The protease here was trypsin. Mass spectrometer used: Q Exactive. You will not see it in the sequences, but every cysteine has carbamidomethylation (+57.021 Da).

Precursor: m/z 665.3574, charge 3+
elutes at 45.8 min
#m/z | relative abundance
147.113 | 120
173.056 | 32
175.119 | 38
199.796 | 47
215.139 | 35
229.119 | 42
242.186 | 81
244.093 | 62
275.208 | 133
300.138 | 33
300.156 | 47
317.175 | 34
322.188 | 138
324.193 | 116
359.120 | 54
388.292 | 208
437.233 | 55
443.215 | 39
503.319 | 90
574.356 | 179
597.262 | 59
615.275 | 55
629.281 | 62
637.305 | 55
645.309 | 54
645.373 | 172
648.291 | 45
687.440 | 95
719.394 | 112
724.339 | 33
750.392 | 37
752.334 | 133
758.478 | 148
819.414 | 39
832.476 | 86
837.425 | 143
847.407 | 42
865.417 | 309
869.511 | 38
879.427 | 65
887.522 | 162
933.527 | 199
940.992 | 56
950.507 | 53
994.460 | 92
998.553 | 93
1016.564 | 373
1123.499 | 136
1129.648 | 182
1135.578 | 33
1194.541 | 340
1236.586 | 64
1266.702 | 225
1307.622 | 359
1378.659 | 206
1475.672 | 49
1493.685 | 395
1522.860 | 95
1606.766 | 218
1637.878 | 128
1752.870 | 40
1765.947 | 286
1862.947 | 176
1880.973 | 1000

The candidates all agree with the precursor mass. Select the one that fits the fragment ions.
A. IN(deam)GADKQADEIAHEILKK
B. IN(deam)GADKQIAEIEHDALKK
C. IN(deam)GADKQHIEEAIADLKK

The answer is C.

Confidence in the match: 99%
Peak identities: y1 (147.113) | internal N(deam)G (173.056) | b2 (229.119) | internal LK (242.186) | internal N(deam)GA (244.093) | y2 (275.208) | internal IAD (300.156) | internal N(deam)GAD (359.120) | y3 (388.292) | internal IEEA (443.215) | y4 (503.319) | y5 (574.356) | b12-H2O^2 (645.309) | y6 (687.440) | y7 (758.478) | a8 (837.425) | b8-H2O (847.407) | b8 (865.417) | y8-H2O (869.511) | y8 (887.522) | y17^2 (940.992) | y9-H2O (998.553) | y9 (1016.564) | y10 (1129.648) | b11 (1236.586) | y11 (1266.702) | b12 (1307.622) | y13 (1522.860) | b15 (1606.766) | y14 (1637.878) | y16 (1765.947) | y17-H2O (1862.947) | y17 (1880.973)